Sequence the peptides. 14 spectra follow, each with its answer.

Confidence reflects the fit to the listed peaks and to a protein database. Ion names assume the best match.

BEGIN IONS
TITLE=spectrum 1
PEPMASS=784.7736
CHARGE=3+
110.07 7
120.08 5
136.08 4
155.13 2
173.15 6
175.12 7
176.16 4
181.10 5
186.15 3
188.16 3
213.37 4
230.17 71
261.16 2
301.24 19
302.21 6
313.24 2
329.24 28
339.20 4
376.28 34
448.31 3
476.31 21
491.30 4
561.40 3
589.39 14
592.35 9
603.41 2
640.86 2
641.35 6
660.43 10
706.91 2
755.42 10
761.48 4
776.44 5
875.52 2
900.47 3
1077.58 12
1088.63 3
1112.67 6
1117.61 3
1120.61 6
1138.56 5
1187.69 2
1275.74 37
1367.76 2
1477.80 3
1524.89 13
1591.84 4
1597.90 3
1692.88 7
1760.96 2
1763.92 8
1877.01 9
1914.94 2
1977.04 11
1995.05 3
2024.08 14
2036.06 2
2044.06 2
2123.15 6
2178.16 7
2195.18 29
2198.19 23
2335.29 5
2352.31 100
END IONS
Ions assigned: 120.08 -> F immonium | 136.08 -> Y immonium | 230.17 -> intact tag | 261.16 -> internal-FL | 301.24 -> a1 | 329.24 -> b1 | 376.28 -> y1 | 448.31 -> a2 | 476.31 -> b2 | 491.30 -> y2 | 561.40 -> a3 | 589.39 -> b3 | 592.35 -> y3 | 660.43 -> b4 | 755.42 -> y4 | 761.48 -> b5 | 875.52 -> b6 | 1077.58 -> b8 | 1112.67 -> y5 | 1275.74 -> y6 | 1477.80 -> y8 | 1591.84 -> y9 | 1597.90 -> b10 | 1692.88 -> y10 | 1760.96 -> b11 | 1763.92 -> y11 | 1877.01 -> y12 | 1977.04 -> b13 | 2024.08 -> y13 | 2352.31 -> parent
Candidate: (tmt)-VFLATNSDYK(tmt)YTDK(tmt)
Estimated probability: 99%
Theoretical neutral mass: 2351.2981 Da
From protein: Cytosolic purine 5'-nucleotidase (NT5C2, P49902)

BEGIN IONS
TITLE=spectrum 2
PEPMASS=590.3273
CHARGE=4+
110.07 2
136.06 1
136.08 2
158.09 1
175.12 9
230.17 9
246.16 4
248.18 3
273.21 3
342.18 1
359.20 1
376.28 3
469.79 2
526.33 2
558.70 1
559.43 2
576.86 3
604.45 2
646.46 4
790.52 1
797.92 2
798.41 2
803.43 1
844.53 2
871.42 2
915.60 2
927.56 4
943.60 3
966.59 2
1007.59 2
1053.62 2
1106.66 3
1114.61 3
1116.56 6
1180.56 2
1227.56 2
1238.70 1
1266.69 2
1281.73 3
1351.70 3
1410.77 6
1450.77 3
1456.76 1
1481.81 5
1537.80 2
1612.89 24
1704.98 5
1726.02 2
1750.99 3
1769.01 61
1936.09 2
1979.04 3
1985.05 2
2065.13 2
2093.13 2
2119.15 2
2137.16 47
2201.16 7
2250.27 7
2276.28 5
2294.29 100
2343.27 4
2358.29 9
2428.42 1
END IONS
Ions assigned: 136.08 -> Y immonium | 158.09 -> y1-NH3 | 175.12 -> y1 | 230.17 -> intact tag | 342.18 -> y3-NH3 | 359.20 -> y3 | 559.43 -> a1 | 646.46 -> a2 | 844.53 -> b4-CH4SO | 927.56 -> y6 | 943.60 -> b5-CH4SO | 1007.59 -> b5 | 1106.66 -> b6-CH4SO | 1266.69 -> b7-CH4SO | 1351.70 -> y9 | 1450.77 -> y10 | 1537.80 -> y11 | 1936.09 -> b11-CH4SO | 2358.29 -> parent
Candidate: (tmt)-K(tmt)SM(ox)SVYC(cam)TPNK(tmt)PSR
Estimated probability: 90%
Theoretical neutral mass: 2357.2804 Da
From protein: Sarcoplasmic/endoplasmic reticulum calcium ATPase 2 (ATP2A2, P16615)

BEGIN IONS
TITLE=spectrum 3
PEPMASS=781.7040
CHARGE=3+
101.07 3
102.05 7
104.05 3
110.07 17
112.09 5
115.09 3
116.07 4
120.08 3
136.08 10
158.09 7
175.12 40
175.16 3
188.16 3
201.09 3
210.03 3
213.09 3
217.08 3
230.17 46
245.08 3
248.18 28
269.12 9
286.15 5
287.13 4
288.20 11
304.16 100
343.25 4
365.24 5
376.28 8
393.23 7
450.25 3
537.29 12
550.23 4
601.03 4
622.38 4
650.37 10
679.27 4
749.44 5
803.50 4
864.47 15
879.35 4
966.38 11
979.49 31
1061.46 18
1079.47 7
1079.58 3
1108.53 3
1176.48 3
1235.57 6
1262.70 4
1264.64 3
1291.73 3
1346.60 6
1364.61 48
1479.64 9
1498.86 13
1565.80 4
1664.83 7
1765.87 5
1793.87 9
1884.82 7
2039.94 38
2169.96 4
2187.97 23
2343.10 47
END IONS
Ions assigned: 102.05 -> E immonium | 104.05 -> M immonium | 112.09 -> R-NH3 immonium | 136.08 -> Y immonium | 158.09 -> y1-NH3 | 175.12 -> y1 | 201.09 -> internal-AE | 217.08 -> internal-DE-CO | 230.17 -> intact tag | 245.08 -> internal-DE | 286.15 -> y2-H2O | 287.13 -> y2-NH3 | 304.16 -> y2 | 365.24 -> a1 | 393.23 -> b1 | 450.25 -> b2 | 537.29 -> b3 | 550.23 -> y4 | 622.38 -> a4 | 650.37 -> b4 | 679.27 -> y5 | 749.44 -> b5 | 864.47 -> b6 | 879.35 -> y7 | 966.38 -> y8 | 979.49 -> b7 | 1061.46 -> y9-H2O | 1079.47 -> y9 | 1108.53 -> b8 | 1235.57 -> y10 | 1264.64 -> b9 | 1346.60 -> y11-H2O | 1364.61 -> y11 | 1479.64 -> y12 | 1664.83 -> b13 | 1765.87 -> a14 | 1793.87 -> b14 | 2039.94 -> b16 | 2343.10 -> parent
Candidate: (tmt)-YGSIVDDERLSAEEMDER
Estimated probability: 99%
Theoretical neutral mass: 2342.0899 Da
From protein: Ras GTPase-activating-like protein IQGAP2 (IQGAP2, Q13576)

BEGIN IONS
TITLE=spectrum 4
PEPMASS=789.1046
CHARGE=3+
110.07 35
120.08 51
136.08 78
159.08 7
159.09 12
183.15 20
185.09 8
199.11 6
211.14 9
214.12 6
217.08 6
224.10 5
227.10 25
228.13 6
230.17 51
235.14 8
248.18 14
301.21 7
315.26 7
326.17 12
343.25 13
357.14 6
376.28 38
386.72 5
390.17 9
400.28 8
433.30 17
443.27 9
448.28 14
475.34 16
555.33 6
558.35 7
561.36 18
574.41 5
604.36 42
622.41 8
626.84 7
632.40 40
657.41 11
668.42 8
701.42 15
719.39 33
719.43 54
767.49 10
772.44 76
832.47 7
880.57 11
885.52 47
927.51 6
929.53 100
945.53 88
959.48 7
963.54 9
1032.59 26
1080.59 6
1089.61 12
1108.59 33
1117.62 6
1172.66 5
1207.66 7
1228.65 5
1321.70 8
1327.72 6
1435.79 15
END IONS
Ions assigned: 110.07 -> H immonium | 159.09 -> W immonium | 230.17 -> intact tag | 315.26 -> a1 | 343.25 -> b1 | 376.28 -> y1 | 475.34 -> y2 | 555.33 -> b3 | 574.41 -> y3 | 668.42 -> b4 | 767.49 -> b5 | 880.57 -> b6
Candidate: (tmt)-IPDIVLWPTC(cam)HDDVVK(tmt)
Estimated probability: 90%
Theoretical neutral mass: 2364.2917 Da
From protein: Alkyldihydroxyacetonephosphate synthase, peroxisomal (AGPS, O00116)

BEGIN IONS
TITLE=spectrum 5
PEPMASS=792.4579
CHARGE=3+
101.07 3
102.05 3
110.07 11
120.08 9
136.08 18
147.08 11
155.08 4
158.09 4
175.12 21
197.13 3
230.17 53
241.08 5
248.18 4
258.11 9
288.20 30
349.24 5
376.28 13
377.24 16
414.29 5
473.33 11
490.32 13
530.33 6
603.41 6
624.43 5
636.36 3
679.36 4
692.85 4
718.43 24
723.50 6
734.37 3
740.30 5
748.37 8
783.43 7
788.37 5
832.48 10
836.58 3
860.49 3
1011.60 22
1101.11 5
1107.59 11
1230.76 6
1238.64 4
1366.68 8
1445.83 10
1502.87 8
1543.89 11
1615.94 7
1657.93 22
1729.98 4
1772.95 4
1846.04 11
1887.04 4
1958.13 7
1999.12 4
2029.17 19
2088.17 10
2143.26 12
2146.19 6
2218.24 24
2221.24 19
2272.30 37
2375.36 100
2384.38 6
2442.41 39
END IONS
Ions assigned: 102.05 -> E immonium | 120.08 -> F immonium | 158.09 -> y1-NH3 | 175.12 -> y1 | 230.17 -> intact tag | 288.20 -> y2 | 349.24 -> a1 | 377.24 -> b1 | 490.32 -> b2 | 530.33 -> y4 | 603.41 -> b3 | 718.43 -> b4 | 832.48 -> b5 | 1230.76 -> y8 | 1502.87 -> b9 | 1543.89 -> y11 | 1615.94 -> b10 | 1657.93 -> y12 | 1772.95 -> y13 | 1846.04 -> b12 | 1999.12 -> y15 | 2088.17 -> b14 | 2375.36 -> parent
Candidate: (tmt)-FLIDNPSEK(tmt)ITEIELR
Estimated probability: 99%
Theoretical neutral mass: 2374.3514 Da
From protein: Cleavage and polyadenylation specificity factor subunit 2 (CPSF2, Q9P2I0)

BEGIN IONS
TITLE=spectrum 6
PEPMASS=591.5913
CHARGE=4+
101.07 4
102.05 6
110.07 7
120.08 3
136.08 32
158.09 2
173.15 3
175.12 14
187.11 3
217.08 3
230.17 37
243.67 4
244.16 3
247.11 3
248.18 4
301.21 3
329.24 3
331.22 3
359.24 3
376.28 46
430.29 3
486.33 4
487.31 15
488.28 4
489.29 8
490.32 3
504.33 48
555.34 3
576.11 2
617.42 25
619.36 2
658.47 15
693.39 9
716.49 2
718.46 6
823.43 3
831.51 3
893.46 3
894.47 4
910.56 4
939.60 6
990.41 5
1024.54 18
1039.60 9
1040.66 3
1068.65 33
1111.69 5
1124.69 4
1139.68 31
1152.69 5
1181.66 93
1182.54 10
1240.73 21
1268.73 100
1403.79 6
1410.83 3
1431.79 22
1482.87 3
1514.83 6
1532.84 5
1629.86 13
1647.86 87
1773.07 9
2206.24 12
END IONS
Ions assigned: 101.07 -> Q immonium | 102.05 -> E immonium | 136.08 -> Y immonium | 217.08 -> internal-SE | 230.17 -> intact tag | 244.16 -> y2-NH3++ | 301.21 -> b1 | 376.28 -> y1 | 486.33 -> y2-H2O | 487.31 -> y2-NH3 | 504.33 -> y2 | 617.42 -> y3 | 658.47 -> b2 | 716.49 -> y4 | 831.51 -> y5 | 939.60 -> b5 | 1040.66 -> a6 | 1068.65 -> b6 | 1111.69 -> a7 | 1139.68 -> b7 | 1240.73 -> a8 | 1268.73 -> b8 | 1403.79 -> a9 | 1431.79 -> b9 | 1514.83 -> b10-H2O | 1532.84 -> b10 | 1629.86 -> b11-H2O | 1647.86 -> b11
Candidate: (tmt)-AK(tmt)PPSEAEYTDVLQK(tmt)
Estimated probability: 99%
Theoretical neutral mass: 2362.3353 Da
From protein: Epidermal growth factor receptor kinase substrate 8-like protein 1 (EPS8L1, Q8TE68)

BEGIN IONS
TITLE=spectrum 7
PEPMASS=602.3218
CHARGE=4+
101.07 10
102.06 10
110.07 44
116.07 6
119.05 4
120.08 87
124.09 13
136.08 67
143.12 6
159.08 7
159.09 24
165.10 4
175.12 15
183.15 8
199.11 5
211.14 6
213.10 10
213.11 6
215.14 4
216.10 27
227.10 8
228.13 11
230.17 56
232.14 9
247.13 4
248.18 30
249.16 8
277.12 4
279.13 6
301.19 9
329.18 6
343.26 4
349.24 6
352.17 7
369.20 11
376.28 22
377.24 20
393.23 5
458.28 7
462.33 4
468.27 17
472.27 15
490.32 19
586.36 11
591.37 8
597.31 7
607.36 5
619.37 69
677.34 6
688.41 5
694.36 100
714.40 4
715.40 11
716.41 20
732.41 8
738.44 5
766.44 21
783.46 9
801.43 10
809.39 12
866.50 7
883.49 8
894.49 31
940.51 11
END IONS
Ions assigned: 101.07 -> Q immonium | 102.06 -> E immonium | 110.07 -> H immonium | 120.08 -> F immonium | 136.08 -> Y immonium | 159.08 -> internal-TG | 175.12 -> y1 | 199.11 -> internal-PE-CO | 215.14 -> internal-LT | 216.10 -> internal-TGG | 227.10 -> internal-PE | 228.13 -> internal-GGL | 230.17 -> intact tag | 232.14 -> y2 | 277.12 -> internal-EF | 329.18 -> internal-LTGG | 349.24 -> a1 | 352.17 -> y3-NH3 | 369.20 -> y3 | 377.24 -> b1 | 462.33 -> a2 | 468.27 -> y4 | 490.32 -> b2 | 591.37 -> a3 | 597.31 -> y5 | 619.37 -> b3 | 694.36 -> y6 | 738.44 -> a4 | 766.44 -> b4 | 809.39 -> y7 | 866.50 -> a5 | 894.49 -> b5
Candidate: (tmt)-FLEFQYLTGGLVDPEVHGR
Estimated probability: 99%
Theoretical neutral mass: 2405.2582 Da
From protein: Desmoplakin (DSP, P15924)

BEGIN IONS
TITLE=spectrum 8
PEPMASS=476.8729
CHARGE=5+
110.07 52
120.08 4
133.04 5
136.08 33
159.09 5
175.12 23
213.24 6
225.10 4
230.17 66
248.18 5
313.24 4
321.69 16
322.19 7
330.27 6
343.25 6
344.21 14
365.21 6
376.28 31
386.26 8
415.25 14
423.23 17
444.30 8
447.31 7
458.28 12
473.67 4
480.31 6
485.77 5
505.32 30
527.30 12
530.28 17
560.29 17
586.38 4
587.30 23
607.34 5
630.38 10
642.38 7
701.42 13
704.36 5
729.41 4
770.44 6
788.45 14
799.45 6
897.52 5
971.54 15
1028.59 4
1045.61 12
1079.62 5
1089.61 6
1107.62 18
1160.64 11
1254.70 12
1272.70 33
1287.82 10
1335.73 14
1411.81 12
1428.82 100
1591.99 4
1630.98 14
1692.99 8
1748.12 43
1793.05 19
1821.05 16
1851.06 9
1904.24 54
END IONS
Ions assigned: 110.07 -> H immonium | 120.08 -> F immonium | 136.08 -> Y immonium | 175.12 -> y1 | 230.17 -> intact tag | 322.19 -> y2 | 344.21 -> b1 | 415.25 -> b2 | 423.23 -> y3 | 530.28 -> b3 | 560.29 -> y4 | 586.38 -> internal-K(tmt)LD | 587.30 -> b4 | 1028.59 -> y6-NH3 | 1045.61 -> y6 | 1079.62 -> a6 | 1089.61 -> b6-H2O | 1107.62 -> b6 | 1160.64 -> y7 | 1335.73 -> b8 | 1630.98 -> y9 | 1692.99 -> b9 | 1793.05 -> a10 | 1821.05 -> b10 | 1851.06 -> y11
Candidate: (tmt)-NADGYK(tmt)LDK(tmt)QHTFR
Estimated probability: 99%
Theoretical neutral mass: 2379.3268 Da
From protein: Eukaryotic translation initiation factor 3 subunit B (EIF3B, P55884)

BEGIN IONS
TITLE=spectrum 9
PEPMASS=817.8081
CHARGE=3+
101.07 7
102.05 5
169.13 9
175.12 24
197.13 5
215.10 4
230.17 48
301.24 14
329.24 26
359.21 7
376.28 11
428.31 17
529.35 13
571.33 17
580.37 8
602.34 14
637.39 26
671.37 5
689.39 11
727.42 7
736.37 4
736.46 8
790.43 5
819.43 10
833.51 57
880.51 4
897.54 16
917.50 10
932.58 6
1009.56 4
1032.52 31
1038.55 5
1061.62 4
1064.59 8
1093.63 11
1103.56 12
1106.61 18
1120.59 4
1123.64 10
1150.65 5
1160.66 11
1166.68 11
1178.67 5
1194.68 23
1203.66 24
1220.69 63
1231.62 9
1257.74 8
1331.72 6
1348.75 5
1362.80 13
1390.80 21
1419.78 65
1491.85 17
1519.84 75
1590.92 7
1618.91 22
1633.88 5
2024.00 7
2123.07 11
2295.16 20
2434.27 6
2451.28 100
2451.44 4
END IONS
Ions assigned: 102.05 -> E immonium | 230.17 -> intact tag | 359.21 -> b1 | 376.28 -> y1 | 580.37 -> y3 | 637.39 -> y4 | 736.37 -> b4 | 736.46 -> y5 | 833.51 -> y6 | 932.58 -> y7 | 1061.62 -> y8 | 1093.63 -> b5 | 1166.68 -> a6 | 1194.68 -> b6 | 1257.74 -> y10 | 1362.80 -> a8 | 1390.80 -> b8 | 1491.85 -> a9 | 1519.84 -> b9 | 1590.92 -> a10 | 1618.91 -> b10
Candidate: (tmt)-ETFEK(tmt)TPVEVPVGGFK(tmt)
Estimated probability: 99%
Theoretical neutral mass: 2450.4029 Da
From protein: Plectin (PLEC, Q15149)

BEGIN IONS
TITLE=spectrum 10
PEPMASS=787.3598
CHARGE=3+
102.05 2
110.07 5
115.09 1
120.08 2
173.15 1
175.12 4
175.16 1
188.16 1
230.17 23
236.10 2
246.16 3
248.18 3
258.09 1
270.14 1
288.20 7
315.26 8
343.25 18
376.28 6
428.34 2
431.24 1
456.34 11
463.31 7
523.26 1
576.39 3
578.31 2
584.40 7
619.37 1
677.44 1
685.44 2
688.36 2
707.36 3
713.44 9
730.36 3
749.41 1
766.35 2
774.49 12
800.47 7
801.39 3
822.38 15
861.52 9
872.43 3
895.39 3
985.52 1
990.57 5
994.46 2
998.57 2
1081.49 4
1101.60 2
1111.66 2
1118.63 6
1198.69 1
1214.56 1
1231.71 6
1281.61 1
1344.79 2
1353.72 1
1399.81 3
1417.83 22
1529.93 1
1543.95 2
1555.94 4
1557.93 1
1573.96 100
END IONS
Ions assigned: 102.05 -> E immonium | 120.08 -> F immonium | 175.12 -> y1 | 230.17 -> intact tag | 246.16 -> y2 | 431.24 -> b2 | 523.26 -> y4 | 578.31 -> b3 | 707.36 -> b4 | 766.35 -> y6 | 822.38 -> b5 | 895.39 -> y7 | 994.46 -> y8 | 1081.49 -> y9 | 1281.61 -> y11
Candidate: (tmt)-NSFEDPC(cam)SLSVENENYAR
Estimated probability: 90%
Theoretical neutral mass: 2359.0589 Da
From protein: Mucin-5B (MUC5B, Q9HC84)

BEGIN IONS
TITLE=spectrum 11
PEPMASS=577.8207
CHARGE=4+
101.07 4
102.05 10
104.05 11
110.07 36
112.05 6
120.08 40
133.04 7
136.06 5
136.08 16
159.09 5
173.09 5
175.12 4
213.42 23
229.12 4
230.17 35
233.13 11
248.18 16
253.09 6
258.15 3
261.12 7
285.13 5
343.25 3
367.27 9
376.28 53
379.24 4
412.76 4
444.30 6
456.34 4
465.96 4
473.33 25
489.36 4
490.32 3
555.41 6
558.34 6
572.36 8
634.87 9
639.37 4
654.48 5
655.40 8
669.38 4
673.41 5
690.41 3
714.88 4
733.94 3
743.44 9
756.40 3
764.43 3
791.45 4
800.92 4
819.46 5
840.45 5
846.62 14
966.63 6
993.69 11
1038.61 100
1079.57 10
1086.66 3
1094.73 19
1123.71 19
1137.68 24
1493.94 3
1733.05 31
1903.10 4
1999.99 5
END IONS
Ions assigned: 101.07 -> Q immonium | 102.05 -> E immonium | 136.08 -> Y immonium | 159.09 -> W immonium | 230.17 -> intact tag | 376.28 -> y1 | 444.30 -> b2 | 572.36 -> b3 | 655.40 -> b4-H2O | 673.41 -> b4 | 690.41 -> y3 | 819.46 -> y4 | 1079.57 -> y6
Candidate: (tmt)-TIQTAESLGVPYEQWK(tmt)
Estimated probability: 90%
Theoretical neutral mass: 2307.2516 Da
From protein: 6-phosphofructo-2-kinase/fructose-2,6-bisphosphatase 2 (PFKFB2, O60825)

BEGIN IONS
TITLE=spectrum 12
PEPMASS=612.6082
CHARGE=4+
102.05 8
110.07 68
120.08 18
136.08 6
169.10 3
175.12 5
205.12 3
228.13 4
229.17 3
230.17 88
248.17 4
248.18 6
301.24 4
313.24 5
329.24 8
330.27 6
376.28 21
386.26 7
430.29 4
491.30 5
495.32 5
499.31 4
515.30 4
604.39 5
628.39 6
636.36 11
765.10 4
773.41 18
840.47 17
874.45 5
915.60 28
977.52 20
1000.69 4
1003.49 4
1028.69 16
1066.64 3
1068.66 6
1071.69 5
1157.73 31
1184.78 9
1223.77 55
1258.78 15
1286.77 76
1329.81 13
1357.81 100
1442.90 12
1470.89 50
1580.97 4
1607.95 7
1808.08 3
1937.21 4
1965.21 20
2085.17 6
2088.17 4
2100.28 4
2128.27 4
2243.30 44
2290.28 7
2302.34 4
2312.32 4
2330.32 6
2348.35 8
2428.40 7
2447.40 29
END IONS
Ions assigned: 102.05 -> E immonium | 110.07 -> H immonium | 136.08 -> Y immonium | 205.12 -> y2 | 230.17 -> intact tag | 301.24 -> a1 | 329.24 -> b1 | 430.29 -> b2 | 495.32 -> internal-HK(tmt) | 636.36 -> internal-K(tmt)YD | 773.41 -> internal-HK(tmt)YD | 840.47 -> y5 | 915.60 -> b4 | 977.52 -> y6 | 1000.69 -> a5 | 1028.69 -> b5 | 1157.73 -> b6 | 1258.78 -> a7 | 1286.77 -> b7 | 1329.81 -> a8 | 1357.81 -> b8 | 1442.90 -> a9 | 1470.89 -> b9 | 1607.95 -> b10 | 1937.21 -> a11 | 1965.21 -> b11 | 2100.28 -> a12 | 2128.27 -> b12 | 2243.30 -> b13 | 2302.34 -> a14 | 2312.32 -> b14-H2O | 2330.32 -> b14 | 2447.40 -> parent
Candidate: (tmt)-VTQK(tmt)LEEALHK(tmt)YDSV
Estimated probability: 99%
Theoretical neutral mass: 2446.4040 Da
From protein: Isoform 2 of Sorting nexin-18 (SNX18, Q96RF0-2)

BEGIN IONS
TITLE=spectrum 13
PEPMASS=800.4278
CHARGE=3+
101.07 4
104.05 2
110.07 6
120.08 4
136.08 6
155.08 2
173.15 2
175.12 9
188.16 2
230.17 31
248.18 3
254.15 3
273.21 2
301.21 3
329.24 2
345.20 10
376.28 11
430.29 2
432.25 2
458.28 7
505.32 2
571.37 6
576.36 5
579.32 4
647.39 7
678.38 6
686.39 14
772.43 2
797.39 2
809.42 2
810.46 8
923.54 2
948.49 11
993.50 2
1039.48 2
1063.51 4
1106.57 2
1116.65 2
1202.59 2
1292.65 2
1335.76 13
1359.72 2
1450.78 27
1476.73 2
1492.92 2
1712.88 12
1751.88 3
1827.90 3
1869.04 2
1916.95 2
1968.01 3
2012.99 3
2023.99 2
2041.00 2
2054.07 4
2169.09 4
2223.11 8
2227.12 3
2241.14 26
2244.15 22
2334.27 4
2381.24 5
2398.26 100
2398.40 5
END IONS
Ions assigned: 104.05 -> M immonium | 120.08 -> F immonium | 175.12 -> y1 | 230.17 -> intact tag | 273.21 -> a1 | 301.21 -> b1 | 432.25 -> b2 | 579.32 -> b3 | 678.38 -> b4 | 809.42 -> b5 | 1116.65 -> y7 | 1968.01 -> y14 | 2012.99 -> b13
Candidate: (tmt)-AMFVMNC(cam)SINK(tmt)EEVLR
Estimated probability: 90%
Theoretical neutral mass: 2398.2577 Da
From protein: E2F-associated phosphoprotein (EAPP, Q56P03)
Probably co-isolated: (tmt)-DLIDFDDRQQIYAAEK(tmt)/3 at m/z 800.09, with 376.28 -> y1 | 458.28 -> b2 | 505.32 -> y2 | 571.37 -> b3 | 576.36 -> y3 | 647.39 -> y4 | 686.39 -> b4 | 810.46 -> y5 | 923.54 -> y6 | 948.49 -> b6 | 1063.51 -> b7 | 1335.76 -> y9 | 1450.78 -> y10 | 1712.88 -> y12 | 1751.88 -> b12 | 1827.90 -> y13 | 2054.07 -> y15

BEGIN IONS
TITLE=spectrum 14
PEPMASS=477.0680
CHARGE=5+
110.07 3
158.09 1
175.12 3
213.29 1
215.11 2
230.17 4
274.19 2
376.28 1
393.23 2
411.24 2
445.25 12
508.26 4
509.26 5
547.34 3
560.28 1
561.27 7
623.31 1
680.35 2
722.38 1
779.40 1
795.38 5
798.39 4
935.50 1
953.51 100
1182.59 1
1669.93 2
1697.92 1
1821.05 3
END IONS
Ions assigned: 110.07 -> H immonium | 230.17 -> intact tag | 376.28 -> y1 | 547.34 -> y3 | 561.27 -> b3 | 1182.59 -> b9 | 1669.93 -> a12 | 1697.92 -> b12 | 1821.05 -> y13
Candidate: (tmt)-ESDPVRGPDGK(tmt)THGNK(tmt)
Estimated probability: 90%
Theoretical neutral mass: 2380.3068 Da
From protein: Serine protease inhibitor Kazal-type 5 (SPINK5, Q9NQ38)

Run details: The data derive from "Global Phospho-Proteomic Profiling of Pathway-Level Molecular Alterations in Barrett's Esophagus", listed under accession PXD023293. The sample analysed here came from Homo sapiens. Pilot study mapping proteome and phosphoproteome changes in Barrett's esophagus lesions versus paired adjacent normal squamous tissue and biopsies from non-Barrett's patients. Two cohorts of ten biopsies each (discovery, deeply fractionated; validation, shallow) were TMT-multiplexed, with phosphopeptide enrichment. Digestion of the proteins employed trypsin. Instrument: Q Exactive HF-X. The peak lists were processed by MaxQuant, which moves fragments of known charge to their 1+ m/z.